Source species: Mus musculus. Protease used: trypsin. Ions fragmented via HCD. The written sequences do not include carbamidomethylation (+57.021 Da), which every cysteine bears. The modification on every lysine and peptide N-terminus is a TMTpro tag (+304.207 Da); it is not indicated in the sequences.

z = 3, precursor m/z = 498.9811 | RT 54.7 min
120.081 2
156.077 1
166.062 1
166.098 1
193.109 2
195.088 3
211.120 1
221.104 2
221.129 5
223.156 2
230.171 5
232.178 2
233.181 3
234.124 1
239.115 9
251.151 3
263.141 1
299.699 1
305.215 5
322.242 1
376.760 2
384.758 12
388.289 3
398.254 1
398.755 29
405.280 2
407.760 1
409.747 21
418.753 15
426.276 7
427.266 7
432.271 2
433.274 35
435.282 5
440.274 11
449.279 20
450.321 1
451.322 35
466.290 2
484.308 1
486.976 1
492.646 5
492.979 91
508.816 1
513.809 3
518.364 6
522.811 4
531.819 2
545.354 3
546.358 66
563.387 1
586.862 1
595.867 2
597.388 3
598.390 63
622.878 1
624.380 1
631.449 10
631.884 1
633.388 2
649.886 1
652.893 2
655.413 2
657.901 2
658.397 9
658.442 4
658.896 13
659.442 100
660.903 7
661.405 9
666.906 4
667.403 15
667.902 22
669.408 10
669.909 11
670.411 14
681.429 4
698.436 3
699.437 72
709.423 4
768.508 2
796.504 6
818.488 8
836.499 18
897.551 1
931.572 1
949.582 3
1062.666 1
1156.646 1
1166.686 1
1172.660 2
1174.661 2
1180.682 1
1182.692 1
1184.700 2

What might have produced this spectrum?
QLLHTFK
Conf.: 0.99

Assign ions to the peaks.
120.081: immonium F, 211.120: HT-CO internal, 221.104: HT-H2O internal, 223.156: LH-CO internal, 239.115: HT internal, 251.151: LH internal, 299.699: y2^2, 305.215: cleaved tag, 398.755: b4^2, 405.280: a1, 409.747: y4-H2O^2, 418.753: y4^2, 433.274: b1, 440.274: b5-H2O^2, 449.279: b5^2, 451.322: y1, 466.290: y5-H2O^2, 492.979: p-H2O^3, 513.809: b6-H2O^2, 518.364: a2, 522.811: b6^2, 546.358: b2, 598.390: y2, 631.449: a3, 659.442: b3, 681.429: y3-H2O, 699.437: y3, 768.508: a4, 796.504: b4, 818.488: y4-H2O, 836.499: y4, 897.551: b5, 931.572: y5-H2O, 949.582: y5, 1062.666: y6

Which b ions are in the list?
b1, b2, b3, b4, b5 and b6.